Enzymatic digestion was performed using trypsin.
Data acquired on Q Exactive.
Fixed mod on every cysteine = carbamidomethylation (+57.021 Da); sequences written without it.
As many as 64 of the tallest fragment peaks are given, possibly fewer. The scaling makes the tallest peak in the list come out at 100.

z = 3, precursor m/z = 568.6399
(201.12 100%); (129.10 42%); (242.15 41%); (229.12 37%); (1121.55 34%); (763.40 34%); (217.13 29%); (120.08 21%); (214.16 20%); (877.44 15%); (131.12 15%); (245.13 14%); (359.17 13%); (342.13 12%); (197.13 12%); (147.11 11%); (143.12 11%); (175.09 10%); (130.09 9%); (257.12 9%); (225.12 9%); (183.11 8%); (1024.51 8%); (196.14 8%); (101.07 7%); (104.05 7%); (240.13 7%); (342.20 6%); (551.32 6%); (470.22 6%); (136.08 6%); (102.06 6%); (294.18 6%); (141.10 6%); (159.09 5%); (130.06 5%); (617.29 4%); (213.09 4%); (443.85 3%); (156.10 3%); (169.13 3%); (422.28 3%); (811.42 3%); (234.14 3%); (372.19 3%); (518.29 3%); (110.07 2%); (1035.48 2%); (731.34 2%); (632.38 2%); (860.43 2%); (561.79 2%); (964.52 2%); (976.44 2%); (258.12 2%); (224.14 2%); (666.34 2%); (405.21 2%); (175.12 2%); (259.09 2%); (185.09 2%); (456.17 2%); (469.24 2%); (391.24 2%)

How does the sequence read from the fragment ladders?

Converting the precursor at m/z 568.6399 (3+) to neutral mass gives 1702.898 Da.

y ladder from the C-terminus, baseline water + proton = 19.018:
y1 147.11: +128.09 = K
y2 294.18: +147.07 = F
y3 422.28: +128.10 = K
y4 551.32: +129.04 = E
y5 666.34: +115.02 = D
y6 763.40: +97.06 = P
y7 877.44: +114.04 = N
y8 1024.51: +147.07 = F
y9 1121.55: +97.04 = P
From the last y ion up to MH+: 582.36 = a stretch that the mass alone does not identify

Take a proton (1.007) as the start and read the b series from the N-terminus:
b2 229.12: +228.11 = possibly D + L/I, or E + V, or M + P
b3 342.20: +113.08 = L/I

Across the two ladders, b 342.20 to the complement of y 1121.55: 241.16 = possibly K + L/I, or L/I + Q

Putting the steps together: [gap 228.11]L[gap 241.16]PFNPDEKFK. This is not a full sequence. Read L as L or I.

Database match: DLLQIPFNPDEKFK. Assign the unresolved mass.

DL weighs 228.111, for the gap of 228.11.
QI weighs 241.143, for the gap of 241.16.
The peptide's calculated mass is 1702.893 Da.

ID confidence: 99%
Annotation: 101.07: imm(Q) | 102.06: imm(E) | 120.08: imm(F) | 129.10: y1-H2O | 130.09: y1-NH3 | 147.11: y1 | 185.09: int(PD-CO) | 201.12: a2 | 213.09: int(PD) | 214.16: int(LQ-CO) | 217.13: int(PF-CO) | 229.12: b2 | 242.15: int(LQ) | 245.13: int(PF) | 294.18: y2 | 342.13: int(PDE) | 342.20: b3 | 359.17: int(PFN) | 405.21: int(EKF) | 422.28: y3 | 456.17: int(NPDE) | 470.22: int(PDEK) | 551.32: y4 | 617.29: int(PDEKF) | 666.34: y5 | 763.40: y6 | 860.43: y7-NH3 | 877.44: y7 | 1024.51: y8 | 1121.55: y9
Probable second peptide in the scan: NKEPLTEEEIKFWIQGVSK (4+), giving 234.14: y2 | 372.19: b3 | 469.24: b4 | 518.29: y5 | 964.52: y8